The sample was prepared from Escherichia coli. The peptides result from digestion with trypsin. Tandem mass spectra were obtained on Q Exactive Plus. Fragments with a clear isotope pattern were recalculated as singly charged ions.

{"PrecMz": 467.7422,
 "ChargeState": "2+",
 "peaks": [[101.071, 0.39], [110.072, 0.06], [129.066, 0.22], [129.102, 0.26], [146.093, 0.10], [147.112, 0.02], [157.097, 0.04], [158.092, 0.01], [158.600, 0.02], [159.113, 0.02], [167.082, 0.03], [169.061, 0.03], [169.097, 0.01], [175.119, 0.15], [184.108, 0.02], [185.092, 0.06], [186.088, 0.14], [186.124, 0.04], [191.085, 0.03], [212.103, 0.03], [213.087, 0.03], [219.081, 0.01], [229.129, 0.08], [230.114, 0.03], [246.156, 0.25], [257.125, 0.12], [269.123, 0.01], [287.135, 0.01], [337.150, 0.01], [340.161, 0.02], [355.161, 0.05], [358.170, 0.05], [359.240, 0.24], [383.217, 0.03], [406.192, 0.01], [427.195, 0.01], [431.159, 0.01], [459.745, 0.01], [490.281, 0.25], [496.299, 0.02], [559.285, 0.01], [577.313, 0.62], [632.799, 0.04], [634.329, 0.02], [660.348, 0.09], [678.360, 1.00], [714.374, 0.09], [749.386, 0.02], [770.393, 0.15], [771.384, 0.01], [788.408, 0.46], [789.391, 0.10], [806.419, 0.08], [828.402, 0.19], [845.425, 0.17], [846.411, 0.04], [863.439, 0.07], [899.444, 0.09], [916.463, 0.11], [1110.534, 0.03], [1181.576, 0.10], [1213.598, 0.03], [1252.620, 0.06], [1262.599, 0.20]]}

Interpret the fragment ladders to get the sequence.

At charge 2+, a precursor m/z of 467.7422 gives a neutral mass of 933.470 Da.

The y ions, taken from the C-terminus, build up from water plus a proton (19.018):
y1 175.119: +156.101 = R
y2 246.156: +71.037 = A
y3 359.240: +113.084 = L/I
y4 490.281: +131.041 = M
y5 577.313: +87.032 = S
y6 678.360: +101.047 = T
y7 806.419: +128.059 = Q
y8 863.439: +57.020 = G
End of the y ladder to MH+: 71.04 = A

b series (read from the N-terminus; start 1.007, a proton):
b 129.066: +128.059 = a gap that could be Q, or A + G
b 257.125: +128.059 = Q
b 358.170: +101.045 = T

The peptide matched here is AGQTSMIAR; its mass is calculated as 933.470 Da. The mass differences alone cannot distinguish L from I.

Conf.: almost certain
Fragment matches: {"y1": 175.119, "y2": 246.156, "y3": 359.240, "y4": 490.281, "y5": 577.313, "y6": 678.360, "y7": 806.419, "y8": 863.439, "b2": 129.066, "b3": 257.125, "b4": 358.170, "y1-NH3": 158.092, "y6-H2O": 660.348, "y7-H2O": 788.408, "y7-NH3": 789.391, "y8-H2O": 845.425, "y8-NH3": 846.411, "b4-H2O": 340.161, "b5-H2O": 427.195, "a2": 101.071, "a3": 229.129, "internal GQ": 186.088, "internal SM-CO": 191.085, "internal QT-H2O": 212.103, "internal SM": 219.081, "internal QT": 230.114, "internal GQT-H2O": 269.123, "internal GQT": 287.135}